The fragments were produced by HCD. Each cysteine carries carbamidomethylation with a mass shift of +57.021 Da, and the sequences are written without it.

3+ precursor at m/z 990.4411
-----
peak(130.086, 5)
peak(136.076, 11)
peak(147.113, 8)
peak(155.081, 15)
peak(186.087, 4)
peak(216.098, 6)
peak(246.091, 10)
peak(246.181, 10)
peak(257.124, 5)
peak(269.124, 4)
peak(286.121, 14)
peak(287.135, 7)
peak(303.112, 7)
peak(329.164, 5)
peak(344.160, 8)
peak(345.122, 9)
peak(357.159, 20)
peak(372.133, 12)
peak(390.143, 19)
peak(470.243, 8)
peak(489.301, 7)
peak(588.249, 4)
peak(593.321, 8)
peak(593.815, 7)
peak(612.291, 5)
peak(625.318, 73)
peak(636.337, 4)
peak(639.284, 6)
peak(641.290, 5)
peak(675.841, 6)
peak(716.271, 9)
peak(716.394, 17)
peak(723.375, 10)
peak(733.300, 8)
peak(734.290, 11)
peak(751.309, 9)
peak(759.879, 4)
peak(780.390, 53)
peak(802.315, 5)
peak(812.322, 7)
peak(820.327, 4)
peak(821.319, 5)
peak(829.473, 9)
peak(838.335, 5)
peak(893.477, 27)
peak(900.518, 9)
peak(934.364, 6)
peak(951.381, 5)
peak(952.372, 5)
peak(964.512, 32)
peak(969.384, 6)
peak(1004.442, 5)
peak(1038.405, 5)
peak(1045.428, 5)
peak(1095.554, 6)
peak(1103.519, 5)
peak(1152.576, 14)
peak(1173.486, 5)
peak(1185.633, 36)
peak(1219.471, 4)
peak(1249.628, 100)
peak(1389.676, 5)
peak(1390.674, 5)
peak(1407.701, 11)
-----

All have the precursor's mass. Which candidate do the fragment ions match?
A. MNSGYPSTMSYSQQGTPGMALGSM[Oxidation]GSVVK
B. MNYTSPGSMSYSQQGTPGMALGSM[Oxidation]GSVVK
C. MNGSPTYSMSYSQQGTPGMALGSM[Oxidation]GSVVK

Candidate C.

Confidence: 99%
Peak annotations:
m/z 130.086: y1-NH3
m/z 136.076: Y immonium
m/z 147.113: y1
m/z 155.081: internal PG
m/z 186.087: internal QG
m/z 216.098: internal SQ
m/z 246.091: b2
m/z 246.181: y2
m/z 257.124: internal QQ
m/z 269.124: internal QGT-H2O
m/z 286.121: internal PGM
m/z 287.135: internal QGT
m/z 303.112: b3
m/z 357.159: internal PGMA
m/z 372.133: b4-H2O
m/z 390.143: b4
m/z 470.243: internal PGMAL
m/z 489.301: y5
m/z 588.249: b6
m/z 593.321: y13-CH4SO²⁺
m/z 625.318: y13²⁺
m/z 636.337: y6
m/z 675.841: y14²⁺
m/z 716.394: y8-CH4SO
m/z 723.375: y7
m/z 733.300: b7-H2O
m/z 734.290: b7-NH3
m/z 751.309: b7
m/z 780.390: y8
m/z 820.327: b8-H2O
m/z 821.319: b8-NH3
m/z 829.473: y9-CH4SO
m/z 838.335: b8
m/z 893.477: y9
m/z 900.518: y10-CH4SO
m/z 951.381: b9-H2O
m/z 964.512: y10
m/z 969.384: b9
m/z 1038.405: b10-H2O
m/z 1095.554: y11
m/z 1152.576: y12
m/z 1185.633: y13-CH4SO
m/z 1219.471: b11
m/z 1249.628: y13
m/z 1389.676: y15-H2O
m/z 1390.674: y15-NH3
m/z 1407.701: y15